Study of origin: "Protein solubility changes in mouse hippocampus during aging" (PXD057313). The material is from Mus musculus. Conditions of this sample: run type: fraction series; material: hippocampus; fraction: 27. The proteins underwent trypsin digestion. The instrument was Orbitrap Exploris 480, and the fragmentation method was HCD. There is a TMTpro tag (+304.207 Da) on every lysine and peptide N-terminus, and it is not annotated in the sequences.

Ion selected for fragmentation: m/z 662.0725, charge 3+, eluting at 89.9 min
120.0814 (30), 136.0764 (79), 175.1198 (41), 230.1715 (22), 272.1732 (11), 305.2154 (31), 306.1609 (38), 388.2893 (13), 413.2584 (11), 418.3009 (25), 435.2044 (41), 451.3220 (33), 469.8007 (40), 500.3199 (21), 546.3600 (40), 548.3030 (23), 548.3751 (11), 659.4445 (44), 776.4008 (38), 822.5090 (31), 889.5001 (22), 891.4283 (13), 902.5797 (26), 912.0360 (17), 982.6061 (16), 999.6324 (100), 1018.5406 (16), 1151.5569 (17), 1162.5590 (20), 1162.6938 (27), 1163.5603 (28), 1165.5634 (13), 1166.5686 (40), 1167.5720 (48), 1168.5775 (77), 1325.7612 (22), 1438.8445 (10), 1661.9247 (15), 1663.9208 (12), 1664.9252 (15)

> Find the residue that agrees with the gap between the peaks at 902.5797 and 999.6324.
Observed difference: 97.0527. Matching residue: proline (P). Residue mass: 97.0528.

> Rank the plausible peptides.
LQLYYPPTKPR - 99%

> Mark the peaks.
175.1198 [y_1], 272.1732 [y_2], 902.5797 [y_5], 999.6324 [y_6], 500.3199 [y_6²⁺], 1162.6938 [y_7], 1325.7612 [y_8], 1438.8445 [y_9], 418.3009 [b_1], 546.3600 [b_2], 659.4445 [b_3], 822.5090 [b_4], 982.6061 [y_6-NH3], 136.0764 [imm. Y], 305.2154 [whole tag]